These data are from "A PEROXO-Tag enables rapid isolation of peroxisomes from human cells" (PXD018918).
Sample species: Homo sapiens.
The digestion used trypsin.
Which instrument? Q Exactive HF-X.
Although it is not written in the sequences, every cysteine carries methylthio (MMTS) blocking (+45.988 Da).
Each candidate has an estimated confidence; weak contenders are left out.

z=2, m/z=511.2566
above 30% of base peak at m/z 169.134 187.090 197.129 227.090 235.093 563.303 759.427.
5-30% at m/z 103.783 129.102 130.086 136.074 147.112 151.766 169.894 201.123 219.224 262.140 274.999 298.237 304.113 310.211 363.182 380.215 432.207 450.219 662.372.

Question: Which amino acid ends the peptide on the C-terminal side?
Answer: K = lysine.

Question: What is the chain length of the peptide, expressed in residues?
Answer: The peptide has 9 residues.

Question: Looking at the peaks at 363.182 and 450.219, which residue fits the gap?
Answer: They sit 87.037 apart, and that matches serine (S) (residue mass 87.032).

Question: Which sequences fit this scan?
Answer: CLPVLSTDK 99%

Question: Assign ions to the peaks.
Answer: 129.102 (y1-H2O), 130.086 (y1-NH3), 147.112 (y1), 169.134 (PV-CO internal), 197.129 (PV internal), 201.123 (LS internal), 235.093 (a2), 262.140 (y2), 304.113 (STD internal), 310.211 (LPV internal), 363.182 (y3), 380.215 (y7++), 432.207 (y4-H2O), 450.219 (y4), 563.303 (y5), 662.372 (y6), 759.427 (y7)

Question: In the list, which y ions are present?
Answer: y1, y2, y3, y4, y5, y6 and y7.

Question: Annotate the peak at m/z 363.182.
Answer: The peak at m/z 363.182 is the ion y3, which here means the last 3 residues (TDK), charge 1+.

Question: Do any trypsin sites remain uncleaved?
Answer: Missed sites: 0.